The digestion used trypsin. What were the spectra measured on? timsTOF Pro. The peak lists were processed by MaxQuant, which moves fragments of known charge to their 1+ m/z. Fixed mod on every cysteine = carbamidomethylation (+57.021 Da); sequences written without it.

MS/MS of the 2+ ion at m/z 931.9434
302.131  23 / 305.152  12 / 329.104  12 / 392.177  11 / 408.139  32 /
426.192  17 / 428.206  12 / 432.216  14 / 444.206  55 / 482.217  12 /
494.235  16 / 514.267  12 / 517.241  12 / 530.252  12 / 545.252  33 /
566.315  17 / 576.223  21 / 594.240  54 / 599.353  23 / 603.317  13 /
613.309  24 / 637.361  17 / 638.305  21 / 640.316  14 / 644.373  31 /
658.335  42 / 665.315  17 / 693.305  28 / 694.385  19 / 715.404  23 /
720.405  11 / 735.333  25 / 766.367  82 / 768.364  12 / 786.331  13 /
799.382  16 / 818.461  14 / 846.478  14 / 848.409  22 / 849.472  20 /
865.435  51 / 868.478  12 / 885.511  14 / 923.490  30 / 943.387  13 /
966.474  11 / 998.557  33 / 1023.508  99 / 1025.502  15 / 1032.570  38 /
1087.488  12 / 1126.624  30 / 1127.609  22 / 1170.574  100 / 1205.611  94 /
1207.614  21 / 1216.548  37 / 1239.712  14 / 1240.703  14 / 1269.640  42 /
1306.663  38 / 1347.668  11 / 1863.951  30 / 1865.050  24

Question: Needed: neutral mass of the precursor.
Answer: That works out to 1861.872 Da: (m/z − 1.00728) × 2.

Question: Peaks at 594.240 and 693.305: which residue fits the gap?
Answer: With a residue mass of 99.068, valine (V) matches the gap of 99.065.

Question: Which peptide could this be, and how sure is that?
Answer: SVDYEVFGTVQGVCFR (prob. 99%)

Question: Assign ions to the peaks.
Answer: 302.131: b3; 408.139: internal-DYE; 482.217: y3; 576.223: b5-18; 594.240: b5; 638.305: y5; 665.315: a6; 693.305: b6; 766.367: y6; 848.409: y7-17; 865.435: y7; 966.474: y8; 1023.508: y9; 1170.574: y10; 1269.640: y11

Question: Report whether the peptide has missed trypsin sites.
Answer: Zero.

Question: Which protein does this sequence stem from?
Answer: Acylphosphatase-2 (Acyp2, P56375), residues 16 to 31.

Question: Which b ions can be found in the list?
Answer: b3, b5 and b6.